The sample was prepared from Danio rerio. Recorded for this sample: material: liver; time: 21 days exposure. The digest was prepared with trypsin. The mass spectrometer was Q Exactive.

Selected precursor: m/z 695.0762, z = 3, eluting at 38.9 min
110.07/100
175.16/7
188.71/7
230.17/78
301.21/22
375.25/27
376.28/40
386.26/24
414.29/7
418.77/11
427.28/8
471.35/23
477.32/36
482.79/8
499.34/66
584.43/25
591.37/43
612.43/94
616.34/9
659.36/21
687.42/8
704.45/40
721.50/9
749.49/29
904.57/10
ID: [TMT6plex]-VGLLHSQNTSLINTK[TMT6plex] (about even, 50%); or [TMT6plex]-VGLLHSQNTSLLNTK[TMT6plex] (about even, 50%)
Peak labels for the leading candidate: 376.28 (y1 +K[TMT6plex]), 477.32 (y2 +T), 591.37 (y3 +N), 704.45 (y4 +I), 904.57 (y6 +SL), 386.26 (b2 +[TMT6plex]-VG), 499.34 (b3 +L), 612.43 (b4 +L), 749.49 (b5 +H), 375.25 (b5 2+), 418.77 (b6 2+ +S), 482.79 (b7 2+ +Q), 687.42 (y4-NH3), 471.35 (a3), 584.43 (a4), 721.50 (a5), 110.07 (imm. H), 230.17 (intact tag)